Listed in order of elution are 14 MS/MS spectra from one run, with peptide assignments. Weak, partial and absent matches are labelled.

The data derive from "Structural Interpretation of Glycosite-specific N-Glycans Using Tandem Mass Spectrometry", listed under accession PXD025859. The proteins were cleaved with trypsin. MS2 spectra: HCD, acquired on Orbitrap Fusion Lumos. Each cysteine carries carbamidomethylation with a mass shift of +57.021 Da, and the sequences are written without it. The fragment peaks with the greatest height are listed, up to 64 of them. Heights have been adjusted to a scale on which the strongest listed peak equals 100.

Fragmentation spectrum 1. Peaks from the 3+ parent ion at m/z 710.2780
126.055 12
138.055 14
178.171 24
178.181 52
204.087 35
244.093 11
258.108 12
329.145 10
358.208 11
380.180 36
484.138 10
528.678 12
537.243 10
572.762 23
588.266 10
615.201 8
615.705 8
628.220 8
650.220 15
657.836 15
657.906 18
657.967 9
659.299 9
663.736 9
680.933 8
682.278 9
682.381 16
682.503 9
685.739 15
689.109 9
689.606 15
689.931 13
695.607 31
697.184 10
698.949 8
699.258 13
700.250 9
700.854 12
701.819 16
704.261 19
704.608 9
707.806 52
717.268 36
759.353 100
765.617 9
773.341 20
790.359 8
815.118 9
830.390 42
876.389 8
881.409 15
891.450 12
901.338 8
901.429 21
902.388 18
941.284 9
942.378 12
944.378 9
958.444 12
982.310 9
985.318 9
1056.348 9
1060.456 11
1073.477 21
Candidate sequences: {"AGEASAESTGAADGAAPEEGEAK with an iron(III) ion in place of three protons (+52.911 Da) (unlocalised)": 0.40}
What each peak is: 244.093 -> internal-ADG; 258.108 -> b3; 329.145 -> b4; 380.180 -> y7++; 537.243 -> y11++; 572.762 -> y12++; 704.608 -> precursor-NH3+++; 759.353 -> y7; 830.390 -> y8; 901.429 -> y9; 958.444 -> y10; 985.318 -> b11; 1056.348 -> b12; 1073.477 -> y11

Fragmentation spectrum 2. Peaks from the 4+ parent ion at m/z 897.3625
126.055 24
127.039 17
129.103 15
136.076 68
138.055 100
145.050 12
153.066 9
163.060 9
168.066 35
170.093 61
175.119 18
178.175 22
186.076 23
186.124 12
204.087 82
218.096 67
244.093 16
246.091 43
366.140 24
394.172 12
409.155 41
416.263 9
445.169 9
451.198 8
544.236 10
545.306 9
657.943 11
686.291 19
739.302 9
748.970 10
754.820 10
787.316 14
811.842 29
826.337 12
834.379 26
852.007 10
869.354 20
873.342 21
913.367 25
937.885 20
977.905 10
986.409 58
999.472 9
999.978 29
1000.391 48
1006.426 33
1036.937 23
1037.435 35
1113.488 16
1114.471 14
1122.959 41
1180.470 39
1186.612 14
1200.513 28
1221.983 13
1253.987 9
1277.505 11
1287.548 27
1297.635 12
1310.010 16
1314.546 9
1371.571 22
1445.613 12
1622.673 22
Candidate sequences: {"NMYSGGENVQM[+15.9949]N[+0.9840]GDTPHDGGHGGGGHGDCEELQR": 0.99}
What each peak is: 136.076 -> immonium Y; 175.119 -> y1; 218.096 -> a2; 244.093 -> internal-EN; 246.091 -> b2; 409.155 -> b3; 416.263 -> y3; 451.198 -> internal-DTPH; 545.306 -> y4; 657.943 -> y19+++; 686.291 -> y13++; 748.970 -> y22+++; 754.820 -> y14++; 787.316 -> y23+++; 811.842 -> y16++; 834.379 -> y6; 869.354 -> y17++; 937.885 -> y18++; 977.905 -> y19-NH3++; 986.409 -> y19++; 1006.426 -> y8; 1036.937 -> y20++; 1037.435 -> y20++ 13C; 1122.959 -> y22++; 1180.470 -> y23++; 1200.513 -> y10; 1253.987 -> y24++; 1314.546 -> y12; 1371.571 -> y13; 1622.673 -> y16

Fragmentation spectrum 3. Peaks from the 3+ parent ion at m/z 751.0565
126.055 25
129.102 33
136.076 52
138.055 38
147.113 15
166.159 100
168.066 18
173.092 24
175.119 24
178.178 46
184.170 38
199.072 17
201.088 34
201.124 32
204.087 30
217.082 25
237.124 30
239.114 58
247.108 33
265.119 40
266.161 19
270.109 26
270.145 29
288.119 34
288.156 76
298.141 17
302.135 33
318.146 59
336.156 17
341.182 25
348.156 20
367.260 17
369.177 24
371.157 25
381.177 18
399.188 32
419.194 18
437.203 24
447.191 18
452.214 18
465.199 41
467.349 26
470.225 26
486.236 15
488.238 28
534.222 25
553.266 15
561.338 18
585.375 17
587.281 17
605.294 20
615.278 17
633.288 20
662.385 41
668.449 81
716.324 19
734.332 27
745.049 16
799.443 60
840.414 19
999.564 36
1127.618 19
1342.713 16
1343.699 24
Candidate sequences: {"HTALAAN[+0.9840]TQSQQSIHTTTLAR": 0.30, "HTALAANTQ[+0.9840]SQQSIHTTTLAR": 0.20, "HTALAANTQSQ[+0.9840]QSIHTTTLAR": 0.20, "HTALAANTQSQQSIHTTTLAR via the M+1 peak": 0.15}
What each peak is for the leading candidate: 175.119 -> y1; 239.114 -> b2; 561.338 -> y5; 662.385 -> y6; 745.049 -> precursor-H2O+++; 799.443 -> y7; 999.564 -> y9; 1127.618 -> y10; 1342.713 -> y12

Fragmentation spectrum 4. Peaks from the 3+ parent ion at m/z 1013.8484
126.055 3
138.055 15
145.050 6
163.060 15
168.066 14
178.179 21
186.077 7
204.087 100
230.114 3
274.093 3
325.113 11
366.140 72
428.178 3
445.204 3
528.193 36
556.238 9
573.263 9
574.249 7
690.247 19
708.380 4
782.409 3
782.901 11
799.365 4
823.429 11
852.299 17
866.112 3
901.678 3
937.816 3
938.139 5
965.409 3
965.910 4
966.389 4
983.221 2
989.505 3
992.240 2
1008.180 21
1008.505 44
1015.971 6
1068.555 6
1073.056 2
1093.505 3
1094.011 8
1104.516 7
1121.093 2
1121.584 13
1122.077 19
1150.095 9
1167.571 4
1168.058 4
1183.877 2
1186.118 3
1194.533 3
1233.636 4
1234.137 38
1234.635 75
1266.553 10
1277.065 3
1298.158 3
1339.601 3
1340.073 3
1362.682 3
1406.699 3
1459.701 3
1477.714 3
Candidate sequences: {"QTSQQPAGPPAQ[+0.9840]QRPPPQGGPPQPGPGPQR": 0.15, "QTSQQPAGPPAQQ[+0.9840]RPPPQGGPPQPGPGPQR": 0.15, "QTSQQPAGPPAQQRPPPQ[+0.9840]GGPPQPGPGPQR": 0.05}
These differ only in where the modification sits.
What each peak is for the leading candidate: 230.114 -> b2; 428.178 -> b4-NH3; 445.204 -> b4; 556.238 -> b5-NH3; 573.263 -> b5; 708.380 -> y7; 782.409 -> y16++; 1008.180 -> precursor-NH3+++; 1073.056 -> y21++; 1121.584 -> y22++; 1122.077 -> y22++ 13C; 1150.095 -> y23++; 1234.137 -> y25++; 1234.635 -> y25++ 13C; 1298.158 -> y26++; 1459.701 -> b14-NH3

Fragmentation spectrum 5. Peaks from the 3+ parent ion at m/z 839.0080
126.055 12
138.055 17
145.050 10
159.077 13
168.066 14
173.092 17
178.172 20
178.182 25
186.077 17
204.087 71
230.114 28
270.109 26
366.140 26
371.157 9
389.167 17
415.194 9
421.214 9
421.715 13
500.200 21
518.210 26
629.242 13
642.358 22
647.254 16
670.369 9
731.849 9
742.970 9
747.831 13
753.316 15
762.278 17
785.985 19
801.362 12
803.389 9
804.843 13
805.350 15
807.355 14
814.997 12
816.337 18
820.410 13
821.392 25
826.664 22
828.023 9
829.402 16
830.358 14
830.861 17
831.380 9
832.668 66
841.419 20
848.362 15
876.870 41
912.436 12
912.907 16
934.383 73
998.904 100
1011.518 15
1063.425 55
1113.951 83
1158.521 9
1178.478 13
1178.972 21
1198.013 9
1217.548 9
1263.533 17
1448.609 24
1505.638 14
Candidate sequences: {"ASETEEN[+0.9840]GSDSFMHSM[+15.9949]DPQLER via the M+1 peak": 0.70}
What each peak is: 159.077 -> b2; 270.109 -> b3-H2O; 371.157 -> b4-H2O; 389.167 -> b4; 500.200 -> b5-H2O; 518.210 -> b5; 629.242 -> b6-H2O; 642.358 -> y5; 647.254 -> b6; 742.970 -> y19+++; 762.278 -> b7; 785.985 -> y20+++; 804.843 -> y13++; 805.350 -> y13++ 13C; 814.997 -> y21+++; 832.668 -> precursor-H2O+++; 848.362 -> y14++; 876.870 -> y15++; 934.383 -> y16++; 998.904 -> y17++; 1063.425 -> y18++; 1113.951 -> y19++; 1178.478 -> y20++; 1178.972 -> y20++ 13C

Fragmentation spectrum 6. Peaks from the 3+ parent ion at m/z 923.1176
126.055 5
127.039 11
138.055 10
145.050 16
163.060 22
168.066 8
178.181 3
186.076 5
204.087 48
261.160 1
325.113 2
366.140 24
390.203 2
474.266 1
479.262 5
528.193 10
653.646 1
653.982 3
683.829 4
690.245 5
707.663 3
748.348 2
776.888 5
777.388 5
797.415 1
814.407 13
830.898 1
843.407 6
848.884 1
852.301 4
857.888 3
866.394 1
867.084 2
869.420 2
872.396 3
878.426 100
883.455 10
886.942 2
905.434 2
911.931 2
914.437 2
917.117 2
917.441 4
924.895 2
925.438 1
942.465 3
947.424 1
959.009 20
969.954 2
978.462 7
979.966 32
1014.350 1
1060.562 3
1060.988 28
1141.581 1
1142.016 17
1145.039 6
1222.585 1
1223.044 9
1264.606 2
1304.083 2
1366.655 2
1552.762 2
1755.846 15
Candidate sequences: unidentified

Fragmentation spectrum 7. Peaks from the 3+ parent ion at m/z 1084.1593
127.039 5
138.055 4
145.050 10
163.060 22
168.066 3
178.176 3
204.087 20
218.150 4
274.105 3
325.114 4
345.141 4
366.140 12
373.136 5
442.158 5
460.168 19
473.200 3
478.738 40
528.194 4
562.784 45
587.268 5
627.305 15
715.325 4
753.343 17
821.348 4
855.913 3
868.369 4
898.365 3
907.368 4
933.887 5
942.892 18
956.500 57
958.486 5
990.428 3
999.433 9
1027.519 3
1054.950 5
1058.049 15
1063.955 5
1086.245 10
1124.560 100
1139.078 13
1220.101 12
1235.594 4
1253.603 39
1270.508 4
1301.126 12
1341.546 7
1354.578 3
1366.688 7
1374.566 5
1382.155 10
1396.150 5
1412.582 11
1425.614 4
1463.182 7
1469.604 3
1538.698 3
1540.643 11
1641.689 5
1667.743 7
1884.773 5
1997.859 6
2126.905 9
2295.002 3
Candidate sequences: {"GEGESPPVN[+0.9840]GTDEAAGATGDAIEPAPPSQEAEAK": 0.90}
What each peak is: 218.150 -> y2; 274.105 -> internal-GES; 345.141 -> a4; 373.136 -> b4; 442.158 -> b5-H2O; 460.168 -> b5; 478.738 -> y9++; 562.784 -> y11++; 627.305 -> y12++; 753.343 -> b8; 855.913 -> y17++; 868.369 -> b9; 1124.560 -> y11; 1235.594 -> y12-H2O; 1253.603 -> y12; 1270.508 -> b13; 1341.546 -> b14; 1366.688 -> y13; 1396.150 -> y29++; 1412.582 -> b15; 1469.604 -> b16; 1540.643 -> b17; 1641.689 -> b18; 1884.773 -> b21; 1997.859 -> b22; 2126.905 -> b23; 2295.002 -> b25

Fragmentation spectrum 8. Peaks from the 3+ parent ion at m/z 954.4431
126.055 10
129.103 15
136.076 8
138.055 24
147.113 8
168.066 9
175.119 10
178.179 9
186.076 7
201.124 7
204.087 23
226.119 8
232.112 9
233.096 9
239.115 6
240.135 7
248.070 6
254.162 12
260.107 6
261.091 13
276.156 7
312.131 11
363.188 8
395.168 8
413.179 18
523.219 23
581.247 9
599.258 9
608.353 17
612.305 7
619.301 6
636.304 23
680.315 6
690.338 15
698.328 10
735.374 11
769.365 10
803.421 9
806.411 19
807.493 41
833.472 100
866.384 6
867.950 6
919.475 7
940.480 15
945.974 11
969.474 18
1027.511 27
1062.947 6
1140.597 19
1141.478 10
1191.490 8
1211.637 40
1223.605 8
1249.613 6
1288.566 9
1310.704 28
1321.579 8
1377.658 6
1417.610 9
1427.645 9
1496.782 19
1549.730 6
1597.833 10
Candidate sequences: {"RPVSVS[+79.9663]PSSSQEISENQYAVICSEK": 0.50, "RPVS[+79.9663]VSPSSSQEISENQYAVICSEK": 0.30}
These differ only in where the modification sits.
What each peak is for the leading candidate: 129.103 -> y1-H2O; 136.076 -> immonium Y; 147.113 -> y1; 254.162 -> b2; 276.156 -> y2; 363.188 -> y3; 523.219 -> y4; 608.353 -> b6-H3PO4; 612.305 -> b12-H3PO4++; 636.304 -> y5; 735.374 -> y6; 806.411 -> y7; 969.474 -> y8; 1223.605 -> b12-H3PO4; 1321.579 -> b12; 1427.645 -> y12

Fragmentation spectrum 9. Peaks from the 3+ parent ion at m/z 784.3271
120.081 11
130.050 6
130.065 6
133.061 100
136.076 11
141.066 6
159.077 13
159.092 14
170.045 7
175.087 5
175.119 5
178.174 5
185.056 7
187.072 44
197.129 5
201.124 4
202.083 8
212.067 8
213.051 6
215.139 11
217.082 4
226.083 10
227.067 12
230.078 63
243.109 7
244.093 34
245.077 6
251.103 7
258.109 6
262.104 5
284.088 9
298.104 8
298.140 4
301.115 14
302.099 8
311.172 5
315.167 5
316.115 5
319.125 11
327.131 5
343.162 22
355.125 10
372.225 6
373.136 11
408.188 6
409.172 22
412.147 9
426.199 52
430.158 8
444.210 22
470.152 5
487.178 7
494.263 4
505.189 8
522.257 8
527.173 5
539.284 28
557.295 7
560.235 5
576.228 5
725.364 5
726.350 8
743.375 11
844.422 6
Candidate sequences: {"DNLTLWTSENQGDEGDAGEGEN": 0.90}
What each peak is: 133.061 -> y1; 159.077 -> internal-EG-CO; 159.092 -> immonium W; 187.072 -> internal-EG; 197.129 -> internal-LT-H2O; 202.083 -> a2; 212.067 -> b2-H2O; 213.051 -> b2-NH3; 215.139 -> internal-LT; 217.082 -> internal-SE; 230.078 -> b2; 243.109 -> internal-NQ; 244.093 -> y2-H2O; 245.077 -> y2-NH3; 258.109 -> internal-AGE; 262.104 -> y2; 298.104 -> internal-EGE-H2O; 301.115 -> y3-H2O; 302.099 -> y3-NH3; 315.167 -> a3; 316.115 -> internal-EGE; 319.125 -> y3; 343.162 -> b3; 373.136 -> internal-EGDA; 426.199 -> b4-H2O; 430.158 -> y4-H2O; 444.210 -> b4; 487.178 -> y5-H2O; 505.189 -> y5; 539.284 -> b5-H2O; 557.295 -> b5; 576.228 -> y6; 725.364 -> b6-H2O; 726.350 -> b6-NH3; 743.375 -> b6; 844.422 -> b7

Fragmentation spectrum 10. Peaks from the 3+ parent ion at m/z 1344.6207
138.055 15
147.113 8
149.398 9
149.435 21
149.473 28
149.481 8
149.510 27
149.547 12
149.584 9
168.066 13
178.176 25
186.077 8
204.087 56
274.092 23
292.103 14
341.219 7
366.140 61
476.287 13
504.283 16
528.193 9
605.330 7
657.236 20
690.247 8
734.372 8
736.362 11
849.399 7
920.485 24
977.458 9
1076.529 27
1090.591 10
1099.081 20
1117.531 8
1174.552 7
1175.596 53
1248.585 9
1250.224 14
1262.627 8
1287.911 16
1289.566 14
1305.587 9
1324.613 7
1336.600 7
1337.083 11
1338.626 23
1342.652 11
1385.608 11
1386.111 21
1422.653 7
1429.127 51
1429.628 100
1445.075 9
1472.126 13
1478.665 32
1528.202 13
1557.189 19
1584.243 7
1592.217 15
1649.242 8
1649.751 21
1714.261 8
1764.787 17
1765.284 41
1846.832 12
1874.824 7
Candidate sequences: unassigned

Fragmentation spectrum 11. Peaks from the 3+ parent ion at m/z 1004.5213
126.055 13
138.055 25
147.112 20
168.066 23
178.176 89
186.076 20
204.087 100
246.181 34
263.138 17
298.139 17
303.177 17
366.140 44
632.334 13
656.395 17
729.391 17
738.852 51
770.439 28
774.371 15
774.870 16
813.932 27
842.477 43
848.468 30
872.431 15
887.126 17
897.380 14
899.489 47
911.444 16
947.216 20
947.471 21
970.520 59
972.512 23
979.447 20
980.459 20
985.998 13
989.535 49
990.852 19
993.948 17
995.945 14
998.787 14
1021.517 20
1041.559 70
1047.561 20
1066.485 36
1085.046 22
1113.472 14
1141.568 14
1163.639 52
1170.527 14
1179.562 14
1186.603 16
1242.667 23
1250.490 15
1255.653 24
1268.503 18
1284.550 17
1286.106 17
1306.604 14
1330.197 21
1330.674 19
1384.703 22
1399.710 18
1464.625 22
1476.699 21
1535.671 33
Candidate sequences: {"SFQGPVLIGSAQ[+0.9840]GGVNIEDVAAENPEAIVK via the M+1 peak": 0.75, "SFQGPVLIGSAQGGVN[+0.9840]IEDVAAENPEAIVK via the M+1 peak": 0.15}
What each peak is for the leading candidate: 147.112 -> y1; 246.181 -> y2; 298.139 -> internal-PEA; 656.395 -> y6; 729.391 -> b7; 770.439 -> y7; 842.477 -> b8; 899.489 -> b9; 970.520 -> y9; 1041.559 -> y10; 1085.046 -> y22++; 1141.568 -> y23++; 1186.603 -> b12; 1255.653 -> y12; 1384.703 -> y13; 1399.710 -> b15

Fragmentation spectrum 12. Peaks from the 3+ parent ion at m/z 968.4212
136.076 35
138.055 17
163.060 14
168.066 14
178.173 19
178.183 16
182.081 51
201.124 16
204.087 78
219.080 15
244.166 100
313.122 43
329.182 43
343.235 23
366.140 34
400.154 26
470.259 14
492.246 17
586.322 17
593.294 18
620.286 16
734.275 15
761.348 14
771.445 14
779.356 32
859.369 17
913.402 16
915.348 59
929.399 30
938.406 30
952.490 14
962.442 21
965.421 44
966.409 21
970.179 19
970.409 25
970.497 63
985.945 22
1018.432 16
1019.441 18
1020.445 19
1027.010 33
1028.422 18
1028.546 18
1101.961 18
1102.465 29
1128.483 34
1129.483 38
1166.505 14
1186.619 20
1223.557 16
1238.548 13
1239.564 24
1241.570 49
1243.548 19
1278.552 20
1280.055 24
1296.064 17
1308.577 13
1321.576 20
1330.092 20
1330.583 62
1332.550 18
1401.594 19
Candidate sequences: {"SIQYTDAGEYICTASNTIGQDSQSMY": 0.99}
What each peak is: 136.076 -> immonium Y; 182.081 -> y1; 201.124 -> b2; 313.122 -> y2; 329.182 -> b3; 400.154 -> y3; 492.246 -> b4; 593.294 -> b5; 761.348 -> b7-H2O; 779.356 -> b7; 915.348 -> y8; 965.421 -> b9; 1128.483 -> b10; 1129.483 -> y10; 1223.557 -> b11-H2O; 1241.570 -> b11; 1401.594 -> b12

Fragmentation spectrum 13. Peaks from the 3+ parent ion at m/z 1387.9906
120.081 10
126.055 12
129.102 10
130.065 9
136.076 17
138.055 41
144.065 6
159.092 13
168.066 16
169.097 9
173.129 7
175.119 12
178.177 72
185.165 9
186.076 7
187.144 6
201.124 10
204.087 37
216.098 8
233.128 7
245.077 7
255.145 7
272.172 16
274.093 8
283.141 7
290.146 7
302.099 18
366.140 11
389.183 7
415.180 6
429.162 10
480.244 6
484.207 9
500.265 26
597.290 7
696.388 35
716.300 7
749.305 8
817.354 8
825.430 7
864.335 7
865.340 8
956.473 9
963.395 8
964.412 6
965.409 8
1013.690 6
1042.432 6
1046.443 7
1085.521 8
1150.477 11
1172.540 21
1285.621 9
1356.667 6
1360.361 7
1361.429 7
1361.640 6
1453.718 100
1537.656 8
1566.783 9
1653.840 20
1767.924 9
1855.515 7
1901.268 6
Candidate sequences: {"DGELSISNEDDSLEN[+0.9840]GQSLSSSQLSLPALSEMEPVPMPR via the M+2 peak": 0.45, "DGELSISNEDDSLENGQSLSSSQLSLPALSEMEPVPMPR via the M+3 peak": 0.20, "DGELSISN[+0.9840]EDDSLENGQSLSSSQLSLPALSEMEPVPMPR via the M+2 peak": 0.20}
Either deamidation, or the instrument picked a heavier isotope.
What each peak is for the leading candidate: 175.119 -> y1; 255.145 -> y2-NH3; 272.172 -> y2; 302.099 -> b3; 415.180 -> b4; 484.207 -> b5-H2O; 500.265 -> y4; 597.290 -> b6-H2O; 696.388 -> y6; 825.430 -> y7; 956.473 -> y8; 1042.432 -> b10-H2O; 1085.521 -> y9; 1172.540 -> y10; 1285.621 -> y11; 1356.667 -> y12; 1453.718 -> y13; 1653.840 -> y15

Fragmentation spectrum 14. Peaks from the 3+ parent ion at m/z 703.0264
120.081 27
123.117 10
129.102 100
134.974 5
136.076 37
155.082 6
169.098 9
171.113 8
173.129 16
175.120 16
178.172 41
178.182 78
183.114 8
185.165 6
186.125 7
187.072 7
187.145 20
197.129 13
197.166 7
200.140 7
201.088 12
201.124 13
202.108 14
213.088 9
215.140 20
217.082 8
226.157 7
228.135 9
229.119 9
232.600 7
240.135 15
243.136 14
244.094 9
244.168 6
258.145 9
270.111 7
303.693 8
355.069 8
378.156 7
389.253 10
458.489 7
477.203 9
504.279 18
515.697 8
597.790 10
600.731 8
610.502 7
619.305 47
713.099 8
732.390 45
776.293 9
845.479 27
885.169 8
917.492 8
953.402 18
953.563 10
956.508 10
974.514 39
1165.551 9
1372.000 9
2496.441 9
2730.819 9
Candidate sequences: {"VGEYNAVADTLEIIN[+0.9840]DTIR": 0.90}
What each peak is: 129.102 -> a2; 136.076 -> immonium Y; 175.120 -> y1; 186.125 -> y3-H2O++; 258.145 -> a3; 389.253 -> y3; 504.279 -> y4; 619.305 -> y5; 732.390 -> y6; 845.479 -> y7; 956.508 -> y8-H2O; 974.514 -> y8